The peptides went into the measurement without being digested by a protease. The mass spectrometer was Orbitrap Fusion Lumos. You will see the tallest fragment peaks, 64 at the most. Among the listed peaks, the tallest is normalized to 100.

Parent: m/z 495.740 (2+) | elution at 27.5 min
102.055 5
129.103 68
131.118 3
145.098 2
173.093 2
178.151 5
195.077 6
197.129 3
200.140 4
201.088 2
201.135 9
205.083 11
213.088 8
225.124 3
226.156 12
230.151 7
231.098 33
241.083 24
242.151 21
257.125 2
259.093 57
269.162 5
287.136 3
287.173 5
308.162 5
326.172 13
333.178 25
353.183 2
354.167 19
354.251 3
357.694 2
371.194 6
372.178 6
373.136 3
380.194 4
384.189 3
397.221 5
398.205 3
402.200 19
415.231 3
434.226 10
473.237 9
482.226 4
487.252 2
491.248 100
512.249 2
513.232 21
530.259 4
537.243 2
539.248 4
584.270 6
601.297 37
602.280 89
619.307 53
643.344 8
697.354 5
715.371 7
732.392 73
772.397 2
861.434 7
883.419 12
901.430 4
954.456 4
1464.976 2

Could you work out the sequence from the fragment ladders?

The precursor, m/z 495.740 with charge state 2+, has neutral mass 989.465 Da.

y series, reading in from the C-terminus, initial value water plus a proton (19.018):
y ion 205.083: +186.065 = tentatively W, or A + D, or E + G, order unknown
y ion 333.178: +128.095 = K
y ion 434.226: +101.048 = T
y ion 491.248: +57.022 = G
y ion 619.307: +128.059 = Q
y ion 732.392: +113.085 = L/I
y ion 861.434: +129.042 = E
MH+ minus the last y ion: 129.04 = E

b ladder, starting at 1.007 for a proton, read from the N-terminus:
b2 259.093: +258.086 = possibly E + E
b3 372.178: +113.085 = L/I
b ion 901.430: +529.252 = a gap (residues unknown)
MH+ less water exceeds the last b ion by 71.03, corresponding to A

The complement of y 205.083 lies 115.03 from b 901.430: D

Answer: the peptide is EEIQGTKDA, with calculated mass 989.467 Da. The masses do not tell L from I, so that choice is not read from the ladders.

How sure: almost certain
Peak labels: a1 = 102.055, y2 = 205.083, int TK = 230.151, a2 = 231.098, b2-H2O = 241.083, int IQ = 242.151, b2 = 259.093, int GTK-H2O = 269.162, int QGT = 287.136, int GTK = 287.173, y3 = 333.178, int EIQ-H2O = 353.183, b3-H2O = 354.167, y7-H2O++ = 357.694, int EIQ = 371.194, b3 = 372.178, int GTKD = 402.200, int QGTK = 415.231, y4 = 434.226, y5-H2O = 473.237, b4-H2O = 482.226, y5 = 491.248, b5-H2O = 539.248, y6-H2O = 601.297, y6-NH3 = 602.280, y6 = 619.307, y7-NH3 = 715.371, y7 = 732.392, y8 = 861.434, b8-H2O = 883.419, b8 = 901.430